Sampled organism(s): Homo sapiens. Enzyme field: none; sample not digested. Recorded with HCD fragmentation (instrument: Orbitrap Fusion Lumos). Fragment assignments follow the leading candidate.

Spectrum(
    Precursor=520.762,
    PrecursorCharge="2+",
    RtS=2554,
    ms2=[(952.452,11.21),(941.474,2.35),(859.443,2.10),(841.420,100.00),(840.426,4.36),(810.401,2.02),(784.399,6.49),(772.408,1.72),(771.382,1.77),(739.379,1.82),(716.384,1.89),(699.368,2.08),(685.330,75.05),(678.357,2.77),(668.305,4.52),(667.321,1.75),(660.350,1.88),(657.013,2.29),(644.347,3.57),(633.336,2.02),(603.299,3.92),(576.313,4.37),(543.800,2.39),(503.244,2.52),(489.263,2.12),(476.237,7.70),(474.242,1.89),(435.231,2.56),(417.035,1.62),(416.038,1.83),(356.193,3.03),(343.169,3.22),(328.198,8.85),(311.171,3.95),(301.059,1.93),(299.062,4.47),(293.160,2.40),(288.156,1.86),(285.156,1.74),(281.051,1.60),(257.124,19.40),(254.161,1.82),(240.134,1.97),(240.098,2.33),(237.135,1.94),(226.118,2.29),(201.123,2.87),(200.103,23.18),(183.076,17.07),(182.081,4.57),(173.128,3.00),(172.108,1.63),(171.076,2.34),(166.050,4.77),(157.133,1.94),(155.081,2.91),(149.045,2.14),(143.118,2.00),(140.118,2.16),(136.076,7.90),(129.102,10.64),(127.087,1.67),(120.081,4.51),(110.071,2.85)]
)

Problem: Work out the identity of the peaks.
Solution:
ion	m/z
y1 +Y	182.081
y5	685.330
y5++	343.169
y6 +V	784.399
y7 +G	841.420
b2 +AQ	200.103
b3 +G	257.124
b4 +V	356.193
b7 +PRY	772.408
b8 +S	859.443
y5-H2O	667.321
y5-NH3	668.305
y8-NH3	952.452
y8-H2O++	476.237
b2-NH3	183.076
b3-NH3	240.098
b5-H2O	435.231
a2	172.108
a4	328.198
int. PR	254.161
int. QGV	285.156
Imm-Y	136.076

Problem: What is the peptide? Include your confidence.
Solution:
  AQGVPRYSY (almost certain)

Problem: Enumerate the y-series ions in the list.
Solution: y1, y5, y6 and y7.

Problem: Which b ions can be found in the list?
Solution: b2, b3, b4, b7 and b8.